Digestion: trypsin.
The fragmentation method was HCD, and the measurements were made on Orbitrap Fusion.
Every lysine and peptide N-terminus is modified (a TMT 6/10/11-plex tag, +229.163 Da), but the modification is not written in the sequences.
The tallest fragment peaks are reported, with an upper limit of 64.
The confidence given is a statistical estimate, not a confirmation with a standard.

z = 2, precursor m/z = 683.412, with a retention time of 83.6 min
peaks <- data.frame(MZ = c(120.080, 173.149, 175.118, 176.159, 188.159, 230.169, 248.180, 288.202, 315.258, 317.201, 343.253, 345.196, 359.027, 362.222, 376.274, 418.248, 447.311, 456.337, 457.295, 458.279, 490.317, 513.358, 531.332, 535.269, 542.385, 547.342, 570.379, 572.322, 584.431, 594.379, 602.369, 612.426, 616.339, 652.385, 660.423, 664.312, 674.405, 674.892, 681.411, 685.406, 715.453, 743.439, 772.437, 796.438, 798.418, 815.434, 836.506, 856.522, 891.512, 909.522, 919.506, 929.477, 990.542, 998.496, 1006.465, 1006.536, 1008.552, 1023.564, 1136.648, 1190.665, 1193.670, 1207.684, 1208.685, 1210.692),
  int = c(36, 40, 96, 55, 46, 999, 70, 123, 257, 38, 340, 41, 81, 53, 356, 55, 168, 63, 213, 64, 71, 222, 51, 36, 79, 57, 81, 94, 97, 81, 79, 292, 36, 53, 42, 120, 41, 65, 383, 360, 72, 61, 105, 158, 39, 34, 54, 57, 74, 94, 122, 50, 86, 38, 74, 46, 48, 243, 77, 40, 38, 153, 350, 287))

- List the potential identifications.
  INLDSFAK
Match probability: 99%

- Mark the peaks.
  376.274 y1 | 447.311 y2 | 594.379 y3 | 681.411 y4 | 796.438 y5 | 909.522 y6 | 1023.564 y7 | 343.253 b1 | 457.295 b2 | 570.379 b3 | 685.406 b4 | 772.437 b5 | 919.506 b6 | 990.542 b7 | 891.512 y6-H2O | 1006.536 y7-NH3 | 315.258 a1 | 542.385 a3 | 674.405 precursor-H2O++ | 674.892 precursor-NH3++ | 120.080 immonium F | 230.169 whole tag
Further peaks fit a co-eluting peptide: STIALFEK/2 at m/z 683.92, with 418.248 b2 | 531.332 b3 | 602.369 b4 | 652.385 y3 | 715.453 b5 | 836.506 y5